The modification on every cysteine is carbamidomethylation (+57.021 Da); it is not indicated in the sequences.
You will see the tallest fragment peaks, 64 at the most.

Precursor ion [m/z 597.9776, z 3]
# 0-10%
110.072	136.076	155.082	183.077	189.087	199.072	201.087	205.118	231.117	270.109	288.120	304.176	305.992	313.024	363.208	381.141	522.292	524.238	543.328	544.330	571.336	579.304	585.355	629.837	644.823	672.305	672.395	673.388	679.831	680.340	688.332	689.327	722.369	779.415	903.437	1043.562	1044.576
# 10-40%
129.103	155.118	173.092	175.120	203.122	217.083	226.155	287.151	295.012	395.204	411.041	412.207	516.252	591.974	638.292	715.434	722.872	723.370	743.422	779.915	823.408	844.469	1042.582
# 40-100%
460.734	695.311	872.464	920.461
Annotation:
175.120,y1 +R
395.204,y3 +YG
638.292,y5 +NE
695.311,y6 +G
823.408,y7 +K
412.207,y7(2+)
920.461,y8 +P
460.734,y8(2+)
688.332,y13(2+)
304.176,b2 +FR
585.355,b5 +LPA
743.422,b7 +SA
872.464,b8 +E
903.437,y8-NH3
516.252,y9-H2O(2+)
287.151,b2-NH3
363.208,b7-H2O(2+)
844.469,a8
591.974,prec-H2O(3+)
173.092,AE-CO internal
183.077,AE-H2O internal
201.087,AE internal
226.155,PK internal
270.109,SAE-H2O internal
288.120,SAE internal
689.327,PKGNEY internal
136.076,imm. Y
Sequence: FRLPASAEPKGNEYGR
Assignment confidence: 99%
Theoretical neutral mass: 1790.9064 Da; Intensity explained: 65%; Source protein: Orofacial cleft 1 candidate gene 1 protein (OFCC1, Q8IZS5); Location: 76-91; Organism: Homo sapiens; Measured neutral mass: 1790.911 Da

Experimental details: The sample was sourced from Homo sapiens. Protease used: trypsin. Fragmentation was carried out by HCD.